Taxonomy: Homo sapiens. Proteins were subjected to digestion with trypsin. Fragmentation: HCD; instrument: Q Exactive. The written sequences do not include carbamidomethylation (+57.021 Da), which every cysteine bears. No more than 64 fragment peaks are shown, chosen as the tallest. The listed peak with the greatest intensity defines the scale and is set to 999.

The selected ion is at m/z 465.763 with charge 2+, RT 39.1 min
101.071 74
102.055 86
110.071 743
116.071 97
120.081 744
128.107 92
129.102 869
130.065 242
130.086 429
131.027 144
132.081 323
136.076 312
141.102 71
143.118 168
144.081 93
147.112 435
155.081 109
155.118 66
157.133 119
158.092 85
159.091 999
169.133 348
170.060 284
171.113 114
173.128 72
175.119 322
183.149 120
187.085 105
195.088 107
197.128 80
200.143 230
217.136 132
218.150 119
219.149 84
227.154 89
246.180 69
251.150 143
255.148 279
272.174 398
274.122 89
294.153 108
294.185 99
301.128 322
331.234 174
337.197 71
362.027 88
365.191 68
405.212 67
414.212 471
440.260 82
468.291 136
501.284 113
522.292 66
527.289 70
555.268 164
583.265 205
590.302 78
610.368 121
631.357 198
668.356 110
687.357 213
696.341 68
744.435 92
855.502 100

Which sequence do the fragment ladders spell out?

Precursor m/z = 465.763, charge = 2+, neutral mass = 929.511 Da.

Start at 19.018 (water plus a proton) and follow the y series from the C-terminus:
y1 147.112: +128.094 = K
y2 218.150: +71.038 = A
y3 331.234: +113.084 = L/I
y4 468.291: +137.057 = H
y5 631.357: +163.066 = Y
y6 744.435: +113.078 = L/I
The gap from the last y ion to the whole peptide (MH+) is 186.08, which corresponds to W

The match is the peptide WLYHLAK. Its calculated mass is 929.512 Da. Note that the steps do not separate L from I.

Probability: 99%
Peak annotations: y1 at 147.112; y2 at 218.150; y3 at 331.234; y4 at 468.291; y5 at 631.357; y6 at 744.435; y1-H2O at 129.102; y1-NH3 at 130.086; a2 at 272.174; int(LYH) at 414.212; imm H at 110.071; imm Y at 136.076; imm W at 159.091